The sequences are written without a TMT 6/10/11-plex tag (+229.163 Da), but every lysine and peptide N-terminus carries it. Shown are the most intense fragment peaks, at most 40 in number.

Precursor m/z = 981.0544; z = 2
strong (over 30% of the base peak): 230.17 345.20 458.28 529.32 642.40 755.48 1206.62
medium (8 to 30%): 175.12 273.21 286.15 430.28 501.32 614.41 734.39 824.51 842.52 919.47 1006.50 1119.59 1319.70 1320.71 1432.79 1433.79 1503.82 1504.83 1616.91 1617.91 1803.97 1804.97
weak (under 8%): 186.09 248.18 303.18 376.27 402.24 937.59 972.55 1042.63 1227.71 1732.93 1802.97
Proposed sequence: DLALISLSGQGQFVQR
Conf.: 99%
Also possible: none
PTMs: only the fixed ones
Formula: C84[13C]4H146N23[15N]O26
Calculated mass: 1960.0945 Da
Matched intensity: 87%
Backbone bonds with an ion: 12 of 15
Protein's organism: Drosophila melanogaster
Residues the ladder does not order: G9-Q10, G11-F13
Ions assigned: 175.12: y1, 186.09: internal-GQ, 230.17: whole tag, 286.15: y2-NH3, 303.18: y2, 345.20: b1, 402.24: y3, 430.28: a2, 458.28: b2, 501.32: a3, 529.32: b3, 614.41: a4, 642.40: b4, 734.39: y6, 755.48: b5, 824.51: b6-H2O, 842.52: b6, 919.47: y8, 937.59: b7-H2O, 1006.50: y9, 1042.63: b8, 1119.59: y10, 1206.62: y11, 1227.71: b10, 1319.70: y12, 1320.71: y12 isotope, 1432.79: y13, 1503.82: y14, 1504.83: y14 isotope, 1616.91: y15, 1617.91: y15 isotope

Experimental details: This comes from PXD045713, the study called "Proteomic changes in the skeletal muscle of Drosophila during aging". Organism of origin: Drosophila melanogaster. The protein sample was treated with trypsin for digestion. The mass spectrometer used was Orbitrap Fusion, with HCD as the fragmentation method.